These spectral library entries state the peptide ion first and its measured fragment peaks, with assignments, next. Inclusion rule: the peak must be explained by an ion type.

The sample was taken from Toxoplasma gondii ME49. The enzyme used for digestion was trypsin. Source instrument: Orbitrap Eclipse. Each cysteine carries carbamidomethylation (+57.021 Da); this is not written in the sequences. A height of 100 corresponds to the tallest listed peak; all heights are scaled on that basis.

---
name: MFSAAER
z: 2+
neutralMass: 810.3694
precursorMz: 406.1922
peaks:
- mz: 84.044
  intensity: 4
  ann: "immonium E-H2O"
- mz: 102.055
  intensity: 2
  ann: "immonium E"
- mz: 104.053
  intensity: 49
  ann: "immonium M"
- mz: 112.086
  intensity: 4
  ann: "immonium R-NH3"
- mz: 115.086
  intensity: 4
  ann: "int. AA-CO"
- mz: 120.081
  intensity: 30
  ann: "immonium F"
- mz: 131.081
  intensity: 3
  ann: "int. SA-CO"
- mz: 143.082
  intensity: 2
  ann: "int. AA"
- mz: 157.109
  intensity: 2
  ann: "y1-H2O"
- mz: 158.093
  intensity: 5
  ann: "y1-NH3"
- mz: 159.077
  intensity: 4
  ann: "int. SA"
- mz: 173.092
  intensity: 3
  ann: "int. AE-CO"
- mz: 175.119
  intensity: 32
  ann: "y1"
- mz: 201.087
  intensity: 5
  ann: "int. AE"
- mz: 207.112
  intensity: 3
  ann: "int. FS-CO"
- mz: 217.097
  intensity: 2
  ann: "int. FS-H2O"
- mz: 230.114
  intensity: 5
  ann: "int. SAA"
- mz: 235.108
  intensity: 2
  ann: "int. FS"
- mz: 251.122
  intensity: 58
  ann: "a2"
- mz: 279.117
  intensity: 5
  ann: "b2"
- mz: 287.135
  intensity: 7
  ann: "y2-NH3"
- mz: 304.163
  intensity: 8
  ann: "y2"
- mz: 358.173
  intensity: 6
  ann: "y3-NH3"
- mz: 359.157
  intensity: 2
  ann: "int. SAAE"
- mz: 366.147
  intensity: 2
  ann: "b3"
- mz: 375.199
  intensity: 8
  ann: "y3"
- mz: 429.209
  intensity: 2
  ann: "y4-NH3"
- mz: 446.237
  intensity: 14
  ann: "y4"
- mz: 515.257
  intensity: 4
  ann: "y5-H2O"
- mz: 516.243
  intensity: 11
  ann: "y5-NH3"
- mz: 533.268
  intensity: 100
  ann: "y5"
- mz: 662.326
  intensity: 7
  ann: "y6-H2O"
- mz: 680.336
  intensity: 44
  ann: "y6"
Conf.: 99%